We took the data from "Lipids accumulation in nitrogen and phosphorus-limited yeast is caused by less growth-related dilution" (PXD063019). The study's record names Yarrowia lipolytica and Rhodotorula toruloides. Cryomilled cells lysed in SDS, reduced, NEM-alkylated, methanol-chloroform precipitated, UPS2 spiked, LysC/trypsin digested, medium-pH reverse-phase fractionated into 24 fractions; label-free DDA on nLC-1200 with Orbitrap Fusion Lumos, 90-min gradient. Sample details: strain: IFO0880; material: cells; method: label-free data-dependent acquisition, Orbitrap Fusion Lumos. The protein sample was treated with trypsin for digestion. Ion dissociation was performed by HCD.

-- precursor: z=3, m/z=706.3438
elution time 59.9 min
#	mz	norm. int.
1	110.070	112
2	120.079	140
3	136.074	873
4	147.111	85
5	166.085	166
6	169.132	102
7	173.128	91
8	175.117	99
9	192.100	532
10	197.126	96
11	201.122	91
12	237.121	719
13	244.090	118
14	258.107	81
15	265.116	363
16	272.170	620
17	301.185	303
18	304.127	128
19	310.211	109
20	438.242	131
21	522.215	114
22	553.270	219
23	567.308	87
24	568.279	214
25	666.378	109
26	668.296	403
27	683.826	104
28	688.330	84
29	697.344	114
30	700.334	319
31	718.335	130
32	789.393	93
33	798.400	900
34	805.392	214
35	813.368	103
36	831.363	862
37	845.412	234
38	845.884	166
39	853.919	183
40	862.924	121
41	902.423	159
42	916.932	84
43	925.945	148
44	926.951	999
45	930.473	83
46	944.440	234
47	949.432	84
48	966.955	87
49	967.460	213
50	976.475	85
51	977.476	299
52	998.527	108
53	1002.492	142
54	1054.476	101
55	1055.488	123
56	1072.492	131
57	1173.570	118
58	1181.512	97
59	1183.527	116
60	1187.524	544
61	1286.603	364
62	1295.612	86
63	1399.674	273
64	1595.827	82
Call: YTGAEPVLVDQIYDDHPGK, 99%
PTMs: none
Molecular formula: C95H141N23O32
Monoisotopic mass: 2116.0113 Da
Backbone bonds with an ion: 15 of 18
Protein's organism: Rhodotorula toruloides
Precursor neutral mass: 2116.010 Da
Order not fixed by the main ion series: G3-A4, P6-V7, P17-G18
Peak annotations: 110.07 is H immonium | 136.07 is Y immonium | 147.11 is y1 | 169.13 is int(PV-CO) | 197.13 is int(PV) | 237.12 is a2 | 244.09 is int(DQ) | 258.11 is int(GAE) | 265.12 is b2 | 301.19 is y3 | 304.13 is b3-H2O | 310.21 is int(PVL) | 438.24 is y4 | 522.22 is b5 | 553.27 is y5 | 668.30 is y6 | 700.33 is y12^2 | 718.34 is b7 | 789.39 is y14-H2O^2 | 798.40 is y14^2 | 831.36 is y7 | 853.92 is y15-H2O^2 | 862.92 is y15^2 | 926.95 is y17^2 | 944.44 is y8 | 977.48 is y18^2 | 1072.49 is y9 | 1173.57 is b11 | 1187.52 is y10 | 1286.60 is y11 | 1399.67 is y12